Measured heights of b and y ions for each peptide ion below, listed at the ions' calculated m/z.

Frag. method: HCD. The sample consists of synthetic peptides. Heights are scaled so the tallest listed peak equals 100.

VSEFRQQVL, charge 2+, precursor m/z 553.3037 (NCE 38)
132.102  48 <y1+>
187.108  34 <b2+>
231.170  11 <y2+>
438.222  5 <b7++>
619.320  17 <b5+>
643.389  17 <y5+>
747.378  22 <b6+>
790.457  46 <y6+>
875.437  77 <b7+>
919.500  53 <y7+>
1006.532  100 <y8+>

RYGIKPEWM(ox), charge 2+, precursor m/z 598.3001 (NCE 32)
166.053  31 <y1+>
320.172  4 <b2+>
352.133  39 <y2+>
358.216  6 <b6++>
377.193  4 <b3+>
422.737  12 <b7++>
490.277  25 <b4+>
515.777  43 <b8++>
578.228  37 <y4+>
618.372  100 <b5+>
706.323  6 <y5+>
715.425  4 <b6+>
844.468  65 <b7+>
1030.547  10 <b8+>
1039.492  2 <y8+>

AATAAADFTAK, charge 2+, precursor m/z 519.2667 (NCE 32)
143.081  27 <b2+>
147.113  7 <y1+>
218.150  9 <y2+>
244.129  23 <b3+>
315.166  6 <b4+>
319.198  12 <y3+>
362.187  2 <y7++>
386.203  3 <b5+>
397.706  2 <y8++>
466.266  16 <y4+>
581.293  18 <y5+>
652.330  52 <y6+>
723.367  100 <y7+>
794.404  49 <y8+>
895.452  26 <y9+>
966.489  2 <y10+>

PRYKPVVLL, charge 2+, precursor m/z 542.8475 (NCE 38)
132.102  20 <y1+>
245.186  44 <y2+>
254.161  32 <b2+>
273.163  8 <b4++>
321.690  35 <b5++>
371.224  68 <b6++>
417.224  11 <b3+>
420.758  40 <b7++>
477.300  3 <b8++>
540.376  3 <y5+>
545.319  100 <b4+>
642.372  6 <b5+>
741.441  72 <b6+>
840.509  51 <b7+>
953.593  6 <b8+>

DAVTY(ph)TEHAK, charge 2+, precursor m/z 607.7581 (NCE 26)
147.113  9 <y1+>
187.071  30 <b2+>
218.150  3 <y2+>
286.140  20 <b3+>
355.209  2 <y3+>
387.187  8 <b4+>
465.192  31 <y7++>
484.251  2 <y4+>
514.726  64 <y8++>
550.245  8 <y9++>
585.299  13 <y5+>
828.329  33 <y6+>
929.376  100 <y7+>
1028.445  14 <y8+>
1068.403  2 <b9+>

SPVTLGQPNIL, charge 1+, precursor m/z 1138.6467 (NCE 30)
185.092  9 <b2+>
245.186  5 <y2+>
284.160  36 <b3+>
385.208  69 <b4+>
456.282  100 <y4+>
498.292  44 <b5+>
555.314  31 <b6+>
584.340  11 <y5+>
683.372  66 <b7+>
894.468  5 <b9+>
1007.552  11 <b10+>

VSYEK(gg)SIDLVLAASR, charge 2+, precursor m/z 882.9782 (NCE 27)
175.119  9 <y1+>
262.151  19 <y2+>
333.188  20 <y3+>
404.225  25 <y4+>
479.214  10 <b4+>
517.309  37 <y5+>
616.378  16 <y6+>
643.875  21 <y11++>
721.352  20 <b5+>
729.462  19 <y7+>
789.928  25 <y13++>
808.384  20 <b6+>
833.444  24 <y14++>
844.489  42 <y8+>
921.468  8 <b7+>
957.573  34 <y9+>
1044.605  100 <y10+>
1149.579  10 <b9+>
1248.647  11 <b10+>
1286.743  26 <y11+>
1415.785  11 <y12+>

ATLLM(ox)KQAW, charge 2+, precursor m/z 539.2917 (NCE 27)
173.092  30 <b2+>
205.097  100 <y1+>
276.134  39 <y2+>
286.176  14 <b3+>
396.707  20 <y6++>
399.260  9 <b4+>
401.728  9 <b7++>
404.193  8 <y3+>
453.249  41 <y7++>
503.773  11 <y8++>
532.288  25 <y4+>
546.296  8 <b5+>
674.391  6 <b6+>
679.323  67 <y5+>
792.407  63 <y6+>
802.449  31 <b7+>
873.486  67 <b8+>
905.491  31 <y7+>

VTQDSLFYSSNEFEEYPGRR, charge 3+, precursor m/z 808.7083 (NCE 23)
201.123  32 <b2+>
444.209  11 <b4+>
527.259  3 <y8++>
531.241  4 <b5+>
644.325  8 <b6+>
692.318  13 <y11++>
735.834  39 <y12++>
791.393  7 <b7+>
817.366  71 <y13++>
890.900  100 <y14++>
947.442  43 <y15++>
990.958  54 <y16++>
1048.471  79 <y17++>
1112.501  65 <y18++>
1163.025  18 <y19++>

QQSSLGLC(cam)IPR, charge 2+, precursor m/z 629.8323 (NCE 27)
175.119  4 <y1+>
257.124  13 <b2+>
272.172  33 <y2+>
344.156  2 <b3+>
385.256  8 <y3+>
414.742  3 <y7++>
458.258  2 <y8++>
545.286  27 <y4+>
658.370  14 <y5+>
715.392  100 <y6+>
828.476  20 <y7+>
915.508  19 <y8+>
1002.540  61 <y9+>
1130.599  1 <y10+>

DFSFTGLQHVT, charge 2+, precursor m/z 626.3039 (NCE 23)
120.066  7 <y1+>
219.134  6 <y2+>
263.103  72 <b2+>
350.135  46 <b3+>
356.193  19 <y3+>
378.206  4 <y7++>
451.740  9 <y8++>
484.251  20 <y4+>
495.256  26 <y9++>
497.203  8 <b4+>
517.241  11 <b9++>
566.775  12 <b10++>
568.790  4 <y10++>
597.336  14 <y5+>
598.251  24 <b5+>
654.357  78 <y6+>
655.272  3 <b6+>
755.405  100 <y7+>
768.356  7 <b7+>
896.415  2 <b8+>
902.473  47 <y8+>
989.505  82 <y9+>
1033.474  6 <b9+>
1132.542  3 <b10+>

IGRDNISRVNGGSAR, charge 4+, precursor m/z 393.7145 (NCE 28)
175.119  2 <y1+>
333.188  1 <y3+>
408.725  1 <y8++>
442.241  1 <b4+>
452.241  22 <y9++>
467.915  2 <y13+++>
486.922  100 <y14+++>
508.783  2 <y10++>
556.284  5 <b5+>
565.805  1 <y11++>
623.318  1 <y12++>